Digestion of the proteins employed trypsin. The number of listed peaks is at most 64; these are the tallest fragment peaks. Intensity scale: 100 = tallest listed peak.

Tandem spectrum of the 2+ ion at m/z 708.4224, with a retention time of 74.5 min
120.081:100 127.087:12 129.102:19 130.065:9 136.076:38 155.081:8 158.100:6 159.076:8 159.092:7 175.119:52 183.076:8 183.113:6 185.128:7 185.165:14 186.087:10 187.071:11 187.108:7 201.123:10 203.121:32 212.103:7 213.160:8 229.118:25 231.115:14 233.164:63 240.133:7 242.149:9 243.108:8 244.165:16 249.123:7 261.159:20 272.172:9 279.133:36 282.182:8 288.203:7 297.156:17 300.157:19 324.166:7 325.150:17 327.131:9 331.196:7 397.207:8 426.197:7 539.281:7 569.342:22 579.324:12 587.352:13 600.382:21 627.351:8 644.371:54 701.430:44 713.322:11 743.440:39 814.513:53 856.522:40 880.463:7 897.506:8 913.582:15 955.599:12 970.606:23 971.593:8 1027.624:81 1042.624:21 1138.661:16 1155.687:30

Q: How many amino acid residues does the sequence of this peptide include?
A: It contains 13 residues.

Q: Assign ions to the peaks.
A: y1 175.119; y2 288.203; y5 600.382; y6 701.430; y7 814.513; y8 913.582; y9 970.606; y10 1027.624; y11 1155.687; b2 261.159; y11-NH3 1138.661; y11-H2O 2+ 569.342; a2 233.164; int. VL-CO 185.165; int. QG 186.087; int. VL 213.160; int. LQ 242.149; int. QGG 243.108; Imm-F 120.081

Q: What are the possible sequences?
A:
* FLQGGVLTAQLLR	confident, 99%

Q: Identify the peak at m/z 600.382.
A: m/z 600.382 = y5; the last 5 residues (AQLLR), charge 1+.